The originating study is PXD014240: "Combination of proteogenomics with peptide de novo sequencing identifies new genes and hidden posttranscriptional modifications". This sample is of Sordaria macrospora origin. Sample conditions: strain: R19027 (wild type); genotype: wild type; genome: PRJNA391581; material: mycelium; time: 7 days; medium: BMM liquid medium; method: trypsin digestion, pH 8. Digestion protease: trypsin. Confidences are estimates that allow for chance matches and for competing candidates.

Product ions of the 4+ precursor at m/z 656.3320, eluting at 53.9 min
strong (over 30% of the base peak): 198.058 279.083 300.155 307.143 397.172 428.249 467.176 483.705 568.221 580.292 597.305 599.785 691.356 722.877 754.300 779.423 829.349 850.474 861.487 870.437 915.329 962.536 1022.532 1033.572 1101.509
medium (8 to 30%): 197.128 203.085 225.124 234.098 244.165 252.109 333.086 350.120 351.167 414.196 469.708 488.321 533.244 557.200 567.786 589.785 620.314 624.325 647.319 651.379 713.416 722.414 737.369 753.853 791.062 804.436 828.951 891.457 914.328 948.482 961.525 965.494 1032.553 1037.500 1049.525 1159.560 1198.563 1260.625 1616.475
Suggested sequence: GGHSEVFDHVILATHGDQAYSIIR (99%)
PTMs: none
Molecular formula: C116H176N34O36
Mass error: +0.1 ppm
Matched intensity: 27%
Cleavages seen: 13 of 23
Protein: Amine oxidase domain-containing protein (SMACR_02397, A0A8S8ZED3)
Order taken from the database: G1-H3, S4-D8, L12-A13, S21-R24
Fragment annotation: b3-H2O (234.098); b3 (252.109); b9^2 (483.705); y4 (488.321); b10^2 (533.244); y10^2 (580.292); b11^2 (589.785); y5 (651.379); y6 (722.414); y13^2 (722.877); y14^2 (779.423); y21^3 (791.062); y15^2 (828.951); b8 (829.349); y7 (850.474); y8-NH3 (948.482); y8 (965.494); y9 (1022.532); b22-NH3^2 (1159.560); y11 (1260.625)
Likely co-fragmented peptide: M(ox)MATFSVVPSPK, charge 2, m/z 655.83; its peaks: y2 (244.165); b2 (279.083); b3 (350.120); y4 (428.249); y7 (713.416); y9 (961.525)